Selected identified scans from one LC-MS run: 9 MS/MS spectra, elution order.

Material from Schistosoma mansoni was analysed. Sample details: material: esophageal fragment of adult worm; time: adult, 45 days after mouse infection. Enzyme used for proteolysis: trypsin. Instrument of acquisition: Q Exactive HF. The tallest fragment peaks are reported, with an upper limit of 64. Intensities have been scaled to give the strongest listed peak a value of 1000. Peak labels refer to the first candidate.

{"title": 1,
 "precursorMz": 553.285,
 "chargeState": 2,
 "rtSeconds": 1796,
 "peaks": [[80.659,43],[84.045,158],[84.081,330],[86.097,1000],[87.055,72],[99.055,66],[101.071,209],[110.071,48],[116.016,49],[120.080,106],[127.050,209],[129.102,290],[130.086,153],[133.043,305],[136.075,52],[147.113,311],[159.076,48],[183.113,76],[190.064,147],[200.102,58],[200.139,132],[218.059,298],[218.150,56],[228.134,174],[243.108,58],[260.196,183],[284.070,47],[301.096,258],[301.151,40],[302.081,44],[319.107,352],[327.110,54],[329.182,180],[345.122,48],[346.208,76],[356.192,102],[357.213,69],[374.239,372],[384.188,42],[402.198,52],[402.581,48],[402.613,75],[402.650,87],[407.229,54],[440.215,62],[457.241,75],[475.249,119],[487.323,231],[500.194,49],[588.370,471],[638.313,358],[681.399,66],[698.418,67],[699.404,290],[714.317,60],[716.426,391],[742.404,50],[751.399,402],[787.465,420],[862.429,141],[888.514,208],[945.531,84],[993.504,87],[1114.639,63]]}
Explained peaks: 84.05 [Imm-Q-NH3], 84.08 [Imm-K-NH3], 86.10 [Imm-L/I], 87.06 [Imm-N], 101.07 [Imm-Q], 129.10 [y1-H2O], 130.09 [y1-NH3], 133.04 [a1], 147.11 [y1], 159.08 [GT internal], 190.06 [a2], 200.10 [AQ internal], 200.14 [IN-CO internal], 218.06 [b2], 228.13 [IN internal], 260.20 [y2], 301.10 [b3-H2O], 301.15 [TAQ internal], 319.11 [b3], 329.18 [TIN internal], 357.21 [y3-NH3], 374.24 [y3], 402.20 [TAQT internal], 457.24 [QTIN internal], 487.32 [y4], 500.19 [b5-H2O], 588.37 [y5], 698.42 [y6-H2O], 699.40 [y6-NH3], 714.32 [b7-H2O], 716.43 [y6], 787.47 [y7], 888.51 [y8], 945.53 [y9]
Candidate: C(cam)GTAQTINLK (high)

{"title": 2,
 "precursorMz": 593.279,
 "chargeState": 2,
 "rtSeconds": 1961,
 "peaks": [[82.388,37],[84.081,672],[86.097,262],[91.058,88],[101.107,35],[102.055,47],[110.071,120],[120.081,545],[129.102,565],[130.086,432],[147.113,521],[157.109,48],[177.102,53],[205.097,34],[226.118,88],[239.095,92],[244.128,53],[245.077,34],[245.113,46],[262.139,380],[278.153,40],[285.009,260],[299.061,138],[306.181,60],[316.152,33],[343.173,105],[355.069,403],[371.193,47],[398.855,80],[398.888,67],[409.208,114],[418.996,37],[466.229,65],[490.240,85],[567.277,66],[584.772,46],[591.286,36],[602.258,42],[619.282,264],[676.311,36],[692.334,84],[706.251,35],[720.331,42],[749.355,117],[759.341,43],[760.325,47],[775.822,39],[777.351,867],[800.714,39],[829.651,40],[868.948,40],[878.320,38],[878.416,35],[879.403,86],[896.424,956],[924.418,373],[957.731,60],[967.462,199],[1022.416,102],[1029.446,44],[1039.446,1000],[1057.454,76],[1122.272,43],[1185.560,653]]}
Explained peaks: 84.08 [Imm-K-NH3], 101.11 [Imm-K], 102.06 [Imm-E], 120.08 [Imm-F], 129.10 [y1-H2O], 130.09 [y1-NH3], 147.11 [y1], 177.10 [GF-CO internal], 205.10 [GF internal], 244.13 [y2-H2O], 245.11 [y2-NH3], 262.14 [y2], 343.17 [b3], 409.21 [y3], 466.23 [y4], 490.24 [b4], 567.28 [y5], 584.77 [prec-NH3++], 591.29 [a5], 602.26 [b5-NH3], 619.28 [b5], 692.33 [a6], 720.33 [b6], 749.36 [a7], 759.34 [b7-H2O], 760.33 [b7-NH3], 777.35 [b7], 896.42 [a8], 924.42 [b8], 1022.42 [b9-NH3], 1029.45 [y9], 1039.45 [b9], 1185.56 [prec]
Candidate: RGEFETGFDK (high)

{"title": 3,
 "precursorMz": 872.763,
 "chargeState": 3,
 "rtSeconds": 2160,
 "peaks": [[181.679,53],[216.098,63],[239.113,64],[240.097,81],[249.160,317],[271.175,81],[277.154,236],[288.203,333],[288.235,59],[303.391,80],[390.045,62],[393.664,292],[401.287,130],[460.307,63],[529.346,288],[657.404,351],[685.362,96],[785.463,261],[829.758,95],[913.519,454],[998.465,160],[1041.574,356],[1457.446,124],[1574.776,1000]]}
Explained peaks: 216.10 [NT internal], 249.16 [a2], 271.18 [y2-NH3], 277.15 [b2], 288.20 [y2], 401.29 [y3], 529.35 [y4], 657.40 [y5], 785.46 [y6], 913.52 [y7], 998.47 [b9], 1041.57 [y8]
Candidate: YLVAEHGNNTSSSSQQQQQQILR (fairly high)

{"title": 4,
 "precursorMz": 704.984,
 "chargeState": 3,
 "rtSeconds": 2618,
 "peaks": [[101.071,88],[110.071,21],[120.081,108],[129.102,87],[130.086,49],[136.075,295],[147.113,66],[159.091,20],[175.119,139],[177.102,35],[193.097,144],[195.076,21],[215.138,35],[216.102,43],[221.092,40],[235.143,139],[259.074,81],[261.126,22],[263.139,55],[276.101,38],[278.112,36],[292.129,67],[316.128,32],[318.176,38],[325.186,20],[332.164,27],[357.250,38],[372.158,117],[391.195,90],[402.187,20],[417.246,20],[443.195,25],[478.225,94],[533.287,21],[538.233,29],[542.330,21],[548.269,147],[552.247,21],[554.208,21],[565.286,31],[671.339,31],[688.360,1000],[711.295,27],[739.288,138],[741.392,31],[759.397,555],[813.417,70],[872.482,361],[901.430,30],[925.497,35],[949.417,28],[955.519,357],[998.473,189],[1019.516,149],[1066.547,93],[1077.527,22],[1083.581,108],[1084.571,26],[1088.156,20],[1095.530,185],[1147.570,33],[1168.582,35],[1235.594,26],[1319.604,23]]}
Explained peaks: 110.07 [Imm-H], 120.08 [Imm-F], 129.10 [y1-H2O], 130.09 [y1-NH3], 136.08 [Imm-Y], 147.11 [y1], 193.10 [a2], 221.09 [b2], 278.11 [b3], 318.18 [y3], 417.25 [y4], 813.42 [y8]
Candidate: GYGFGGGSGALNM(ox)DTGTHVGNK (fairly high)
Apparently also in the isolation window: VYQM(ox)LAPLSTDR (2+, m/z 705.36): 175.12 [y1], 263.14 [b2], 391.20 [b3], 478.23 [y4], 538.23 [b4], 688.36 [y6], 759.40 [y7], 872.48 [y8], 1019.52 [b9], 1147.57 [y10], 1235.59 [b11]

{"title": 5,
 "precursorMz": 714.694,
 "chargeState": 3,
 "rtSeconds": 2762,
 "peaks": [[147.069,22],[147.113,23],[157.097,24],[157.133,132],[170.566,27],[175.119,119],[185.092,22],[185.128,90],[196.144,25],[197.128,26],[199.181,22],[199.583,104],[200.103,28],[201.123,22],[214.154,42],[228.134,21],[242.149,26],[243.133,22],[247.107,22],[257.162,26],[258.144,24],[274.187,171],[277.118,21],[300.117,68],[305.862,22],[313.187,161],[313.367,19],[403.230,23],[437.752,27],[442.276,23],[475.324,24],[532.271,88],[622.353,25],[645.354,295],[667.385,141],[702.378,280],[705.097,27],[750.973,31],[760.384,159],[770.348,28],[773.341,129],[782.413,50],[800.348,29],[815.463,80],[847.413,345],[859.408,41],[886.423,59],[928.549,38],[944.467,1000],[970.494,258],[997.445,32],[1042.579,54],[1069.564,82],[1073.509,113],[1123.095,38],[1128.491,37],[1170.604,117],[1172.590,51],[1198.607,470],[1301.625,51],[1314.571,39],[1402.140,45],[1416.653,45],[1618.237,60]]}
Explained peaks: 157.10 [PS-CO internal], 157.13 [a2], 175.12 [y1], 185.09 [PS internal], 185.13 [b2], 200.10 [AQ internal], 201.12 [LS internal], 214.15 [QL-CO internal], 242.15 [QL internal], 243.13 [IE internal], 257.16 [y2-NH3], 258.14 [LSG internal], 274.19 [y2], 300.12 [PSD internal], 313.19 [b3], 403.23 [y3], 532.27 [y4], 645.35 [y5], 760.38 [y6], 847.41 [y7], 944.47 [y8], 970.49 [b9], 1069.56 [b10], 1073.51 [y9], 1170.60 [a11], 1198.61 [b11], 1301.63 [y11], 1416.65 [y12]
Candidate: LAQLSGRDEVEPSDIEEVR (high)

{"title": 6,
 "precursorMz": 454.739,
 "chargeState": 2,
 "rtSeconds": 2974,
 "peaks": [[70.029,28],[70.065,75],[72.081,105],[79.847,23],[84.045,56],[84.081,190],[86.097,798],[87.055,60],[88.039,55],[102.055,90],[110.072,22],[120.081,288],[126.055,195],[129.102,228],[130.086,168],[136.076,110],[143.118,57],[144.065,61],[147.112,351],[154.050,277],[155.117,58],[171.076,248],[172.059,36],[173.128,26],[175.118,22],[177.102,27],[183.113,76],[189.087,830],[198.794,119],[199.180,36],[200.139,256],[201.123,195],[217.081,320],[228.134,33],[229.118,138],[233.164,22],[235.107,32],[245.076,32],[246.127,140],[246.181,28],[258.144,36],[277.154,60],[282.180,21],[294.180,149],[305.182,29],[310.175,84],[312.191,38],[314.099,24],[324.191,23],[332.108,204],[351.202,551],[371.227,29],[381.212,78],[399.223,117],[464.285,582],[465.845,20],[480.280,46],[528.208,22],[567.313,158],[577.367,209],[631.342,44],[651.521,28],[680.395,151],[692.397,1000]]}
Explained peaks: 84.05 [Imm-E-H2O], 84.08 [Imm-K-NH3], 86.10 [Imm-L/I], 88.04 [Imm-D], 102.06 [Imm-E], 120.08 [Imm-F], 129.10 [y1-H2O], 130.09 [y1-NH3], 147.11 [y1], 189.09 [a2], 201.12 [DI-CO internal], 217.08 [b2], 229.12 [DI internal], 245.08 [ED internal], 277.15 [y2-NH3], 294.18 [y2], 314.10 [b3-H2O], 332.11 [b3], 351.20 [y3], 399.22 [DILG internal], 464.29 [y4], 577.37 [y5], 692.40 [y6]
Candidate: SEDILGFK (high)

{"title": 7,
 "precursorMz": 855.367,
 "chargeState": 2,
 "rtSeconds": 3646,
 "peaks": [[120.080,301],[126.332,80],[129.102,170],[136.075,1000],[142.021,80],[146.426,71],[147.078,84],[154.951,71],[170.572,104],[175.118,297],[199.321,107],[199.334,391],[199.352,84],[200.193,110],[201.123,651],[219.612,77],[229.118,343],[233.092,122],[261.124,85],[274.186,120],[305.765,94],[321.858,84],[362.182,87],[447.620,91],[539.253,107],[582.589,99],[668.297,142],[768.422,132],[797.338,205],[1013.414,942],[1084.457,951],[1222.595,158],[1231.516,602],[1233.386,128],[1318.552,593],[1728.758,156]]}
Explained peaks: 120.08 [Imm-F], 136.08 [Imm-Y], 175.12 [y1], 201.12 [a2], 229.12 [b2], 539.25 [y4], 668.30 [y5], 797.34 [y6], 1013.41 [y8], 1084.46 [y9], 1231.52 [y10], 1318.55 [y11]
Candidate: DLYSFASEEENYSR (high)

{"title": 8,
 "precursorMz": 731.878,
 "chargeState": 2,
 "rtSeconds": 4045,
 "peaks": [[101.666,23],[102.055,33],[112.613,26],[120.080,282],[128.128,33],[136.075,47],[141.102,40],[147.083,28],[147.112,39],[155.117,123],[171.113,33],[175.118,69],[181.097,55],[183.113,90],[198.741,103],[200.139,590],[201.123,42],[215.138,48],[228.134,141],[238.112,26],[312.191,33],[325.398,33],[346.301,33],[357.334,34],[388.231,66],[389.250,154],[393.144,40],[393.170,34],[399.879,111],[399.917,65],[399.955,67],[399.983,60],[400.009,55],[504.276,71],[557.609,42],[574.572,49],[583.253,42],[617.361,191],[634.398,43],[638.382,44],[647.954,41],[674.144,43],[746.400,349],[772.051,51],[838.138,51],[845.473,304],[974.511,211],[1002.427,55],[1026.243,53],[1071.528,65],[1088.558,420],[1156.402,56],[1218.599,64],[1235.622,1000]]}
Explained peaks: 102.06 [Imm-E], 120.08 [Imm-F], 175.12 [y1], 200.14 [a2], 215.14 [TL internal], 228.13 [b2], 389.25 [y3], 504.28 [y4], 617.36 [y5], 746.40 [y6], 845.47 [y7], 974.51 [y8], 1071.53 [y9-NH3], 1088.56 [y9], 1218.60 [y10-NH3], 1235.62 [y10]
Candidate: NIFNEVEIDTLR (high)

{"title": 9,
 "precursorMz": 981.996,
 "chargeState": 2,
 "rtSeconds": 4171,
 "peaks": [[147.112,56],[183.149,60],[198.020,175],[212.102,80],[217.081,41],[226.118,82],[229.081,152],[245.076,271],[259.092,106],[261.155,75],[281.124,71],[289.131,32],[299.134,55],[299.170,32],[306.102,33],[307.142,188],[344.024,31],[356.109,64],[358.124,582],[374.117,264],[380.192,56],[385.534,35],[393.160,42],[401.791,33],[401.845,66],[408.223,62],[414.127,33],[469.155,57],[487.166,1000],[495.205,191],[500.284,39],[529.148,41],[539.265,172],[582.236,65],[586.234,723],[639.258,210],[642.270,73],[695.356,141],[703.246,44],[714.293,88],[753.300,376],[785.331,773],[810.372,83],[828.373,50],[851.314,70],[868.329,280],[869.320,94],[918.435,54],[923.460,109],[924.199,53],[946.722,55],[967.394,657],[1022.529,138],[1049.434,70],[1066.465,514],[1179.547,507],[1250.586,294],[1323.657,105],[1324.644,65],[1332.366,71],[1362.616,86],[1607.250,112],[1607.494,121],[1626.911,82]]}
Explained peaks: 147.11 [y1], 183.15 [a2], 261.16 [y2], 408.22 [y3], 539.27 [y4], 695.36 [y6], 810.37 [y7], 923.46 [y8], 1022.53 [y9], 1323.66 [y12]
Candidate: IPGGSVEDSVVLDGVMFNK (fairly high)